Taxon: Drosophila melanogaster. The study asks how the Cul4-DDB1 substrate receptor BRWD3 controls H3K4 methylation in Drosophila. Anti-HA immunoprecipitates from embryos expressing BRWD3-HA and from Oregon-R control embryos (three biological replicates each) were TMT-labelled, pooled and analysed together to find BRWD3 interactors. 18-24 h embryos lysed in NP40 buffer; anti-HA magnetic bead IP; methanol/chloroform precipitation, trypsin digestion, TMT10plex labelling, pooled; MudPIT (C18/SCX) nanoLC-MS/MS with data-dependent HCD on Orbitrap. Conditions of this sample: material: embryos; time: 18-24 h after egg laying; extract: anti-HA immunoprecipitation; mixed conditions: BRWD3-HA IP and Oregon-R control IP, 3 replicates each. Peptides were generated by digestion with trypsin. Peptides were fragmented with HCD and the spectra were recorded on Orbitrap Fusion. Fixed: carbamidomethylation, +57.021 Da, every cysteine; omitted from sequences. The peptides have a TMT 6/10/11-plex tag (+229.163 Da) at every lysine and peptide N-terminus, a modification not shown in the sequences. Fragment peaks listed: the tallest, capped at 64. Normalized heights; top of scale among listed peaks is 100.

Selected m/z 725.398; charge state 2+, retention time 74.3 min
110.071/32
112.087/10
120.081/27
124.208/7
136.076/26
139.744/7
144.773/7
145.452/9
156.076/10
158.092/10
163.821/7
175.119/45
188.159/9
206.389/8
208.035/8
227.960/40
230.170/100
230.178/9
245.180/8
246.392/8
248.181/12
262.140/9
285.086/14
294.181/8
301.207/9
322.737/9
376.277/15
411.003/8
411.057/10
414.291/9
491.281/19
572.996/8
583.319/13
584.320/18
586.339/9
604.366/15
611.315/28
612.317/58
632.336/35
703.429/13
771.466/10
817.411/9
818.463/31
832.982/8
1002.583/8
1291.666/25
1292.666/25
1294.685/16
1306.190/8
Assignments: 175.12 [y1], 632.34 [y6], 491.28 [b2], 604.37 [b3], 703.43 [b4], 818.46 [b5], 1002.58 [b7], 158.09 [y1-NH3], 112.09 [imm(R-NH3)], 120.08 [imm(F)], 230.17 [intact tag]
Proposed peptide: FNLVDLAGSER
ID confidence: 0.99
Mods: only the fixed ones | Molecular formula: C61[13C]4H105N16[15N]O20 | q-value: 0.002 | Source protein: EG:BACR25B3.9 protein (Klp3A, Q9XZ29) | Organism: Drosophila melanogaster | Neutral mass: 1448.781 Da